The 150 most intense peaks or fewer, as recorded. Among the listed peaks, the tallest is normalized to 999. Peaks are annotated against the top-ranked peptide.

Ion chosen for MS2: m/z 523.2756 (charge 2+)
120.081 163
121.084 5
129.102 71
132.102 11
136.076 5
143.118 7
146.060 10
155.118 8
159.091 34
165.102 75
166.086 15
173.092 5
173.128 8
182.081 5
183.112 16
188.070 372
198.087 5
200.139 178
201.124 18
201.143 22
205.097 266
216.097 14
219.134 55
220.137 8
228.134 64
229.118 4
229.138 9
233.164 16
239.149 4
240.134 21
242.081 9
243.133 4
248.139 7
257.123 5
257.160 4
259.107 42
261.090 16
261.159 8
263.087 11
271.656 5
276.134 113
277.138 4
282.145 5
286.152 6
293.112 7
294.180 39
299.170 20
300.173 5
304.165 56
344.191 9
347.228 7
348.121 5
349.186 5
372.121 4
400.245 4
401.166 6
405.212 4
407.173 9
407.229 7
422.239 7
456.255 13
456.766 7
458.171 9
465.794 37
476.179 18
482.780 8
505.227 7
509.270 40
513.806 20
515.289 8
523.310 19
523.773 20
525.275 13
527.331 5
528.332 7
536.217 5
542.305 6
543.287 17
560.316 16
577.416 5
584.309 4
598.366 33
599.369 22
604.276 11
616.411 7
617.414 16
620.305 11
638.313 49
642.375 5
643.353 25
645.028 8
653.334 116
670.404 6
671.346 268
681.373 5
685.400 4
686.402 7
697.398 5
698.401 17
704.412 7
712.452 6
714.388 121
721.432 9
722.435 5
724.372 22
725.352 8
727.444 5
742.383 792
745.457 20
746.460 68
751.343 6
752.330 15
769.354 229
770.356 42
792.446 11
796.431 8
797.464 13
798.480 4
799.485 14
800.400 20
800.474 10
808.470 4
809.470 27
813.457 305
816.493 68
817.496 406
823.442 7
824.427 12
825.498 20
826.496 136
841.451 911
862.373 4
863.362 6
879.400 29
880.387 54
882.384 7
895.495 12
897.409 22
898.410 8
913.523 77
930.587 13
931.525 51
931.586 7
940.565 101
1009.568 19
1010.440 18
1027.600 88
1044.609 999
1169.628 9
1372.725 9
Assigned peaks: y1+ (205.097) | y2+ (304.165) | b2+ (286.152) | b4+ (456.255) | b5+ (543.287) | b6+ (671.346) | b7+ (742.383) | b8+ (841.451) | b5-H2O+ (525.275) | b6-H2O+ (653.334) | b7-H2O+ (724.372) | b7-NH3+ (725.352) | b8-H2O+ (823.442) | b8-NH3+ (824.427) | a5+ (515.289) | a6+ (643.353) | a7+ (714.388) | a8+ (813.457) | imm(W) (159.091)
Interpretation: REIGSQAVW
Match confidence: very strong, 99%
Formula: C46H72N14O14; Precursor mass error: +1.3 ppm; Backbone bonds with an ion: 6 of 8; Neutral mass: 1044.537 Da
Further peaks fit a co-eluting peptide: NLAERIKSL/2 at m/z 522.31, with y1+ (132.102) | y2+ (219.134) | b2+ (228.134) | b3+ (299.170) | y3+ (347.228) | y5+ (616.411) | b6+ (697.398) | y6+ (745.457) | y7+ (816.493) | b7+ (825.498)

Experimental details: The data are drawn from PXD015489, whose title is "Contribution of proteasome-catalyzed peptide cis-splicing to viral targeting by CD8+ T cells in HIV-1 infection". Sample source (organism): Homo sapiens. Experimental condition: strain: C8166; material: T cell line cells; treatment: uninfected; extract: HLA class I-bound peptides (W6/32 immunoprecipitation). The analysis was done without digesting the sample with a protease. Spectra were acquired on Orbitrap Fusion Lumos.